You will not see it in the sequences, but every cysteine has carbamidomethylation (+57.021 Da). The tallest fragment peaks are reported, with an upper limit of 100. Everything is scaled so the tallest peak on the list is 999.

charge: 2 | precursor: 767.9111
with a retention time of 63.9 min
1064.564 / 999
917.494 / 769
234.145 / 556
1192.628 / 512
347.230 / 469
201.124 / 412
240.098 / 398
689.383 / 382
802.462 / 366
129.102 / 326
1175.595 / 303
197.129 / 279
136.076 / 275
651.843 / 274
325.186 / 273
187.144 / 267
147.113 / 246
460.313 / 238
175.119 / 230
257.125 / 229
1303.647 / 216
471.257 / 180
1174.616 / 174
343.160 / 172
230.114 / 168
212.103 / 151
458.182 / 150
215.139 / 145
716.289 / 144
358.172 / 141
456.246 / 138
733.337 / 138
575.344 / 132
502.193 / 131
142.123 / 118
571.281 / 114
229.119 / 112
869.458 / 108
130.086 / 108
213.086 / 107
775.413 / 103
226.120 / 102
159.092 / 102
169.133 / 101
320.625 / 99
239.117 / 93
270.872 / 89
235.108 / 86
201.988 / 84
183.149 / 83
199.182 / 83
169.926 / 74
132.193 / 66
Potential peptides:
- LTQQFDLNDILSK - near certain
Formula: C68H111N17O23; Share of listed intensity explained: 74%; Cleavages seen: 11 of 12; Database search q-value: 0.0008; Observed mass: 1533.808 Da
Ions assigned:
129.102  y1-H2O
130.086  y1-NH3
147.113  y1
187.144  a2
197.129  b2-H2O
201.124  internal-LS
212.103  internal-TQ-H2O
215.139  b2
229.119  internal-DL
230.114  internal-TQ
234.145  y2
257.125  internal-QQ
325.186  b3-H2O
343.160  internal-DLN
347.230  y3
358.172  internal-TQQ
456.246  internal-LNDI
460.313  y4
471.257  b4
575.344  y5
651.843  y11-H2O^2
689.383  y6
802.462  y7
917.494  y8
1064.564  y9
1174.616  y10-H2O
1175.595  y10-NH3
1192.628  y10
1303.647  y11-NH3

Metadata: Recorded for this sample: organism: Diploria labyrinthiformis; material: coral nubbin (tissue with skeleton). The protein sample was treated with trypsin for digestion. MS/MS acquired on Orbitrap Fusion Lumos.